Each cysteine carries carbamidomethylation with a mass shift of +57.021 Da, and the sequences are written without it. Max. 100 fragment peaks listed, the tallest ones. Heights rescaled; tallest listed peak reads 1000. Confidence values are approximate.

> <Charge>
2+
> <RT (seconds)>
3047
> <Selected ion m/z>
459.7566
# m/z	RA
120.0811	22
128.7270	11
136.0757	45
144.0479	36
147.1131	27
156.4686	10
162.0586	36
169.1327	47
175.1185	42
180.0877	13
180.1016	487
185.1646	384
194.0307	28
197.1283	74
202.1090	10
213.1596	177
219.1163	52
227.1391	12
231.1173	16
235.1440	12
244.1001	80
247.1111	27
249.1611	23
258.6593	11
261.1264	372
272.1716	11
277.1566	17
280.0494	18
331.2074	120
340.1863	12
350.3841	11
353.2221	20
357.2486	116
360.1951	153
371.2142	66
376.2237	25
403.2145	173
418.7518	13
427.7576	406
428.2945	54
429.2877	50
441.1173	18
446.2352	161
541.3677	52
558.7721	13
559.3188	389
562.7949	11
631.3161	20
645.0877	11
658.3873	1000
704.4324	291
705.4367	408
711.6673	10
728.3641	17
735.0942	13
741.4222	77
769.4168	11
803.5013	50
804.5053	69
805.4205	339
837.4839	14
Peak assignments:
175.1185  y1
331.2074  y3
446.2352  y4
559.3188  y5
658.3873  y6
805.4205  y7
403.2145  y7++
261.1264  b2
360.1951  b3
741.4222  y7-CH4SO
371.2142  y7-CH4SO++
197.1283  b2-CH4SO
427.7576  parent-CH4SO++
219.1163  internal M(ox)V-CO
247.1111  internal M(ox)V
Sequence: IM(ox)VLDGVR (prob. 0.99)
Mods: oxidation on M2 | Chemical formula: C39H71N11O12S | Matched intensity: 55% | From protein: Elongator complex protein 1 (elp1, O59704) | Location: 673-680 | Neutral mass: 917.499 Da | Order not fixed by the main ion series: G6-V7
Another precursor seems to contribute: IVYIAPLK (2+, m/z 458.80): y1 147.1131, b2 213.1596, y3 357.2486, b3 376.2237, y5 541.3677, y6 704.4324, y7 803.5013

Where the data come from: The sample analysed here came from Schizosaccharomyces pombe. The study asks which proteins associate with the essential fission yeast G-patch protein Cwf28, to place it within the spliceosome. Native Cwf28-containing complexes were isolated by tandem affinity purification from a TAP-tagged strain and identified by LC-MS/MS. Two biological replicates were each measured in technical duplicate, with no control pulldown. Peptides were generated by digestion with trypsin. Instrument and fragmentation method: LTQ Orbitrap Elite, HCD.